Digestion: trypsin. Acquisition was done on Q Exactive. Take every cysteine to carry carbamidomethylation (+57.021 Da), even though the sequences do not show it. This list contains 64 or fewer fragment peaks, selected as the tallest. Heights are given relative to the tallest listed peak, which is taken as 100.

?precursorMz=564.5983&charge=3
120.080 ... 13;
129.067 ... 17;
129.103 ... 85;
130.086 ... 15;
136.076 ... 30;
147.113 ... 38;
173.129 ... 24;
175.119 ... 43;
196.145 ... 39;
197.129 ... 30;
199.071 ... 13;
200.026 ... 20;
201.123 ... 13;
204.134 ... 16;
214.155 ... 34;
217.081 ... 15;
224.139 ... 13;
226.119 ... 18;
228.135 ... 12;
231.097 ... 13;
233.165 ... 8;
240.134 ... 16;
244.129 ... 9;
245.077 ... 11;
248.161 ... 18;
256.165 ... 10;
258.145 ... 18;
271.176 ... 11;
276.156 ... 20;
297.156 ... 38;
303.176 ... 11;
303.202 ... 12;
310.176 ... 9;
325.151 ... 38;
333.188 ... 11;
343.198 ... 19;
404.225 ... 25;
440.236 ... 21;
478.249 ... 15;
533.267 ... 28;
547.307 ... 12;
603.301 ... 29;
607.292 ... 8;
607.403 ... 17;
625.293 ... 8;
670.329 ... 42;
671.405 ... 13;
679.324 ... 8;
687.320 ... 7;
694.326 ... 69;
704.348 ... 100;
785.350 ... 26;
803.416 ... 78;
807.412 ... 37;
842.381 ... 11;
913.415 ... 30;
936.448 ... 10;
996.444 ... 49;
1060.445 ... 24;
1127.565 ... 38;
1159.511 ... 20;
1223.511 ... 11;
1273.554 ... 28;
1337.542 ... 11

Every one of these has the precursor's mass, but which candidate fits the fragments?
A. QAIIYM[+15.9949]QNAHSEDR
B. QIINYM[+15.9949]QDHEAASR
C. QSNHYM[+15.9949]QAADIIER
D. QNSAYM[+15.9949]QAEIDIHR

Result: B, QIINYM[+15.9949]QDHEAASR. b and y ions that find a matching peak: 1 for A, 11 for B, 1 for C and 1 for D.

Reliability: confident
Peak assignments:
136.076,Y immonium
175.119,y1
214.155,a2
224.139,b2-H2O
333.188,y3
404.225,y4
533.267,y5
670.329,y6
785.350,y7
913.415,y8
996.444,y9-CH4SO
1060.445,y9
1159.511,b9
1223.511,y10
1273.554,y11-CH4SO
1337.542,y11
Further peaks fit a co-eluting peptide: DKVPTNTELSETETK (3+), giving y1 147.113, b2 244.129, y2 248.161, b3 343.198, y4 478.249, y5 607.292, y6 694.326, y7 807.412, y8 936.448